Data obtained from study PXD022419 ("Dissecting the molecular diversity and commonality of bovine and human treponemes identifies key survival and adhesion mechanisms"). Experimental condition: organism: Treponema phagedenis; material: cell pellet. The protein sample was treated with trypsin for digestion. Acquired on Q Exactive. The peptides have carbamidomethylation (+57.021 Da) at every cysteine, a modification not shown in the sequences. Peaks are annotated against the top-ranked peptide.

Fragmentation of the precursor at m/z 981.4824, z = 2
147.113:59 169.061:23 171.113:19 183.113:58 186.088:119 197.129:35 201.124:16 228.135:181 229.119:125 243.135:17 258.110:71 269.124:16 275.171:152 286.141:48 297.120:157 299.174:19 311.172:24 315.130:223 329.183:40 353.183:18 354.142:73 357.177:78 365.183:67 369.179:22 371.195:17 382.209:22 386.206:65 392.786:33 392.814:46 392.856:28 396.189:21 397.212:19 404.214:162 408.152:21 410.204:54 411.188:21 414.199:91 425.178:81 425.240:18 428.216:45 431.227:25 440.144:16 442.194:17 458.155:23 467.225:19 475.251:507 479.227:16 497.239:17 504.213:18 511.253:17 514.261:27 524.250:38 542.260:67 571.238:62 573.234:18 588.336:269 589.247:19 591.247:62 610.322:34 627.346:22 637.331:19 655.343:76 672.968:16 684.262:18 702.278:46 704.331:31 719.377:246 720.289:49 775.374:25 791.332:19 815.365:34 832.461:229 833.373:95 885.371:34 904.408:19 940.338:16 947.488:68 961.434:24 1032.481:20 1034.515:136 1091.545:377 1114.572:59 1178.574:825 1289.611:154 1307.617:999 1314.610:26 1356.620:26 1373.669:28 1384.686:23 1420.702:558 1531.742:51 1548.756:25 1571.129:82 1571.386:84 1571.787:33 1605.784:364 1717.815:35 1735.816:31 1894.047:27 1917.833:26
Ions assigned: [(147.113, "y1"), (171.113, "internal-AV"), (186.088, "internal-GQ"), (201.124, "y2-NH3"), (228.135, "b3"), (229.119, "internal-VE"), (243.135, "internal-IE"), (258.110, "internal-AEG"), (275.171, "y3"), (286.141, "internal-VEG"), (297.120, "internal-EGQ-H2O"), (299.174, "internal-GQI"), (315.130, "internal-EGQ"), (329.183, "a4"), (353.183, "internal-QIE-H2O"), (357.177, "b4"), (371.195, "internal-QIE"), (386.206, "y4-H2O"), (396.189, "b5-H2O"), (404.214, "y4"), (414.199, "b5"), (428.216, "internal-EGQI"), (475.251, "y5"), (514.261, "a6"), (524.250, "b6-H2O"), (542.260, "b6"), (588.336, "y6"), (627.346, "a7"), (637.331, "b7-H2O"), (655.343, "b7"), (719.377, "y7"), (832.461, "y8"), (947.488, "y9"), (1034.515, "y10"), (1091.545, "y11"), (1178.574, "y12"), (1289.611, "y13-H2O"), (1307.617, "y13"), (1356.620, "b14-H2O"), (1420.702, "y14"), (1531.742, "y15-NH3"), (1548.756, "y15"), (1605.784, "y16")]
Candidate peptides: {"GAVEGQIESGSDLMIAEGAK": 0.99}
Modifications: none
Theoretical neutral mass: 1960.9412 Da
Explained intensity: 78%
Bond coverage: 16 of 19
From protein: Polymer-forming cytoskeletal protein (FUT82_00295, A0A0B7GV06)
Location: 40-59